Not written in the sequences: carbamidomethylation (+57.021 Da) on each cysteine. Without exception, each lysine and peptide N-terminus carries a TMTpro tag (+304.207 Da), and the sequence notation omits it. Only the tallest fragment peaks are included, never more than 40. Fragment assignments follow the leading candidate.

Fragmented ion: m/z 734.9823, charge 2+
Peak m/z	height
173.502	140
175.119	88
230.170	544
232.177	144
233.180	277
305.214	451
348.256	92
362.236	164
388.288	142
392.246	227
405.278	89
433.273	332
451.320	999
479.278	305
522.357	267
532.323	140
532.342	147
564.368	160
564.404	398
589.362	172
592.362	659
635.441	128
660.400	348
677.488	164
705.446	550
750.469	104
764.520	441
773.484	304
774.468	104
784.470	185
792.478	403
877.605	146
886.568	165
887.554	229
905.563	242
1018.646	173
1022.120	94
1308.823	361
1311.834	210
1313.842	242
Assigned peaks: [(305.214, "whole tag"), (392.246, "b1"), (451.320, "y1"), (479.278, "b2"), (564.368, "a3"), (564.404, "y2"), (592.362, "b3"), (677.488, "y3"), (705.446, "b4"), (764.520, "y4"), (774.468, "b5-H2O"), (792.478, "b5"), (877.605, "y5"), (887.554, "b6-H2O"), (905.563, "b6"), (1018.646, "b7")]
Rank 1: SSLISLLK
Conf.: 85%
Could also be: SSILSLIK (prob. 10%)
The sequence fits with Ile and with Leu.
Modifications: only the fixed ones
Monoisotopic mass: 1467.9522 Da
Intensity explained: 54%
Bond coverage: 7 of 7
Residues whose order the peaks leave open: none

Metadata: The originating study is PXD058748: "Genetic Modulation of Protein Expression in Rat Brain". Organism: Rattus norvegicus. Cleavage enzyme: trypsin. The instrument in this experiment was Orbitrap Fusion; ions were fragmented by HCD.